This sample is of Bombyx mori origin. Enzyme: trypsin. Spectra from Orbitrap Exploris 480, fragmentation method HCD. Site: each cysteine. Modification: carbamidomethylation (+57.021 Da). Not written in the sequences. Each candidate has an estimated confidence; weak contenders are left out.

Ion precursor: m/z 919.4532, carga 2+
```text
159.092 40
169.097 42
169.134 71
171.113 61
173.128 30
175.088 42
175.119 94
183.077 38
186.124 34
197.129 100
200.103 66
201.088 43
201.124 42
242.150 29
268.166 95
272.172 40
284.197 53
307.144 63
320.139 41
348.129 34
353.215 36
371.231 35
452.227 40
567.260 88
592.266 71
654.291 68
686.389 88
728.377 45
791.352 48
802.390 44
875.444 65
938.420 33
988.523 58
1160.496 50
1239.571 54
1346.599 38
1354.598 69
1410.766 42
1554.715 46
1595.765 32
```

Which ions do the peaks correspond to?
| m/z | ion |
|---|---|
| 307.144 | y2 |
| 567.260 | y4 |
| 654.291 | y5 |
| 791.352 | y6 |
| 938.420 | y7 |
| 1239.571 | y10 |
| 1354.598 | y11 |
| 1554.715 | y13 |
| 171.113 | b2 |
| 284.197 | b3 |
| 371.231 | b4 |
| 353.215 | b4-H2O |

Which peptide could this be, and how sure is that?
  GLLSLDGMLFHSPYCK - very high

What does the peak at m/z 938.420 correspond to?
m/z 938.420, ion y7, the last 7 residues (FHSPYCK), charge 1+.